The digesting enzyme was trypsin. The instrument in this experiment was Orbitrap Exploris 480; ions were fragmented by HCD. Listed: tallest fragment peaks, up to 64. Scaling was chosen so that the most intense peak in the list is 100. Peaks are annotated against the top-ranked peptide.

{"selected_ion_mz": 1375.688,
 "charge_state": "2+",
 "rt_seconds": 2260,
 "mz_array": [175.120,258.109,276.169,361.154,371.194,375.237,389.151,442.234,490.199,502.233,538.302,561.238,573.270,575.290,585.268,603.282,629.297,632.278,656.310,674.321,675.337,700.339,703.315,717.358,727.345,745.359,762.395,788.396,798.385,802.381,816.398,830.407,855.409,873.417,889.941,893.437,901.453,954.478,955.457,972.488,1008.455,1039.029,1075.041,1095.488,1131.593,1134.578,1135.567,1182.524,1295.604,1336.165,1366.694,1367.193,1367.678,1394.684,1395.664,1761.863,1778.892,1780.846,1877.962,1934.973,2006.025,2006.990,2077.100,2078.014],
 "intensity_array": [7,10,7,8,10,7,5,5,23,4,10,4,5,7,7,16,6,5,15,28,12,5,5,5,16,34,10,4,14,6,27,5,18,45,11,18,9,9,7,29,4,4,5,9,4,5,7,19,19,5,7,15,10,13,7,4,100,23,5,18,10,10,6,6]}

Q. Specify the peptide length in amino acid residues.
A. The peptide has 26 residues.

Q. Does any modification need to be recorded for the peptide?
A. No, nothing to report.

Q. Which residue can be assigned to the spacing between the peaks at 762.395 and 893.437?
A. The separation is 131.042, consistent with methionine (M) at residue mass 131.040.

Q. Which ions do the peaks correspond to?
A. 175.120 -> y1 +R, 276.169 -> y2 +T, 375.237 -> y3 +V, 538.302 -> y4 +Y, 762.395 -> y6 +SH, 893.437 -> y7 +M, 1008.455 -> y8 +D, 1095.488 -> y9 +S, 1182.524 -> y10 +S, 1295.604 -> y11 +L, 1394.684 -> y12 +V, 1778.892 -> y16, 889.941 -> y16^2, 1877.962 -> y17 +V, 1934.973 -> y18 +G, 2006.025 -> y19 +A, 1039.029 -> y20^2 +A, 361.154 -> b3 +TMQ, 490.199 -> b4 +E, 603.282 -> b5 +L, 674.321 -> b6 +A, 745.359 -> b7 +A, 816.398 -> b8 +A, 873.417 -> b9 +G, 972.488 -> b10 +V, 1761.863 -> y16-NH3, 585.268 -> b5-H2O, 656.310 -> b6-H2O, 727.345 -> b7-H2O, 798.385 -> b8-H2O, 855.409 -> b9-H2O, 954.478 -> b10-H2O, 955.457 -> b10-NH3, 575.290 -> a5, 788.396 -> a8, 1366.694 -> precursor-H2O^2, 258.109 -> QE internal, 371.194 -> QEL internal, 389.151 -> MQE internal, 442.234 -> QELA internal, 502.233 -> MQEL internal, 1367.193 -> precursor-H2O^2 iso1

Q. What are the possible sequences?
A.
- TMQELAAAGVPSSIVLSSDMSHYVTR [very strong]

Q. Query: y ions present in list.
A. y1, y2, y3, y4, y6, y7, y8, y9, y10, y11, y12, y16, y17, y18, y19 and y20.

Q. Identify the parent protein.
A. MEMO1 family protein DVU_2897 (DVU_2897, Q727F8, Nitratidesulfovibrio vulgaris), residues 219 to 244.

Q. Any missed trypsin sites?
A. No site was missed.